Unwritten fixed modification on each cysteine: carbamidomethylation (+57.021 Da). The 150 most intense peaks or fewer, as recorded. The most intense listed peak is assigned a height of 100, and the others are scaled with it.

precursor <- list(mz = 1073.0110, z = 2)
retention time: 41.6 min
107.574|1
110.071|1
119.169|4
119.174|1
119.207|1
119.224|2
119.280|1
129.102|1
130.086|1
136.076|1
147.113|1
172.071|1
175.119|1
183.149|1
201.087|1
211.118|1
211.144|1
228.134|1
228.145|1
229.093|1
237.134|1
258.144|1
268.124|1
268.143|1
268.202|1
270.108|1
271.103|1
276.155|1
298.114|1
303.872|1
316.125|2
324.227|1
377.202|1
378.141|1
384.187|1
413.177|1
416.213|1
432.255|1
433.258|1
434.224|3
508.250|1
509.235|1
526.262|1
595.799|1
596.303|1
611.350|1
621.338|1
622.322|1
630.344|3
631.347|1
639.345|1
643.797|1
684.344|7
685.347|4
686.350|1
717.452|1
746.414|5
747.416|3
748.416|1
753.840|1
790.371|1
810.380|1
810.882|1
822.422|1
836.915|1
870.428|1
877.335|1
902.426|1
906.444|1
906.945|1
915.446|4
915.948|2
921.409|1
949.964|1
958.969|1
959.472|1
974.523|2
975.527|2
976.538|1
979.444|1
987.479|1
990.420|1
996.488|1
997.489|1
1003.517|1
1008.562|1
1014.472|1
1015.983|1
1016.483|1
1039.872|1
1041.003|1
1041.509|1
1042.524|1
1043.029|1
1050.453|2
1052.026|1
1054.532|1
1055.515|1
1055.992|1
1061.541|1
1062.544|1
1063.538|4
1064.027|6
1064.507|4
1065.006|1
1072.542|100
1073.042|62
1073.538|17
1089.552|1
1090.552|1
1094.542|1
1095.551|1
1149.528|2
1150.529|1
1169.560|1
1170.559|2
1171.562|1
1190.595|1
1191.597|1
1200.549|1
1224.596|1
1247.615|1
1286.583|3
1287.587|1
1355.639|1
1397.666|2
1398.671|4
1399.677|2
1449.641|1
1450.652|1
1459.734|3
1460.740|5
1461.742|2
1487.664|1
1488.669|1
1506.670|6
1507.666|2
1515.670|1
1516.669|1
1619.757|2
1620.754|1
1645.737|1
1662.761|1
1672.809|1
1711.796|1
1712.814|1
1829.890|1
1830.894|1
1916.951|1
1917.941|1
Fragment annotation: 1506.670 is y13; 915.446 is y16++; 1286.583 is y11; 630.344 is y6; 434.224 is y4; 1507.666 is y13 isotope; 1050.453 is y9; 915.948 is y16++ isotope; 1619.757 is y14; 1149.528 is y10; 316.125 is b4; 790.371 is y7; 921.409 is y8; 129.102 is y1-H2O; 810.380 is y14++; 958.969 is y17++; 1515.670 is b14; 1449.641 is y12; 1287.587 is y11 isotope; 211.144 is int PI; 1095.551 is b11; 1829.890 is y16; 147.113 is y1; 959.472 is y17++ isotope; 136.076 is immonium Y; 1355.639 is b13; 639.345 is b7; 509.235 is b6-NH3; 1620.754 is y14 isotope; 416.213 is y4-H2O; 996.488 is b10; 526.262 is b6; 229.093 is b3; 377.202 is y3; 183.149 is int PI-CO; 258.144 is y2-H2O; 906.444 is y16-H2O++; 1711.796 is b16; 276.155 is y2; 810.882 is y14++ isotope; 1224.596 is b12; 1016.483 is y19++ isotope; 413.177 is b5; 298.114 is b4-H2O; 1830.894 is y16 isotope; 1516.669 is b14 isotope; 1450.652 is y12 isotope; 324.227 is int PII; 237.134 is int HV; 753.840 is y13++; 508.250 is b6-H2O; 110.071 is immonium H; 130.086 is y1-NH3; 631.347 is y6 isotope; 622.322 is b7-NH3; 621.338 is b7-H2O; 643.797 is y11++; 1150.529 is y10 isotope; 172.071 is b2; 987.479 is y18++; 906.945 is y16-H2O++ isotope; 949.964 is y17-H2O++; 611.350 is a7; 1488.669 is y13-H2O; 1015.983 is y19++; 997.489 is b10 isotope
Matches:
* NGGSPIIGYHVEMCPVGTEK (99%)
PTMs: only the fixed ones
Formula: C92H145N25O30S2
Mass error: +2.0 ppm
Explained intensity: 19%
Bonds covered: 18 of 19
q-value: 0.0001
Source protein: Titin (TTN, Q8WZ42)
Precursor neutral mass: 2144.007 Da

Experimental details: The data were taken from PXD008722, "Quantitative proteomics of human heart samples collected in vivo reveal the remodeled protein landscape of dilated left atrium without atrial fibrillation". Sample organism: Homo sapiens. The sample: material: right atrium biopsy; clinical group: mitral valve regurgitation; fraction: 4. Digestion was done with trypsin. MS/MS on Q Exactive, fragmentation by HCD.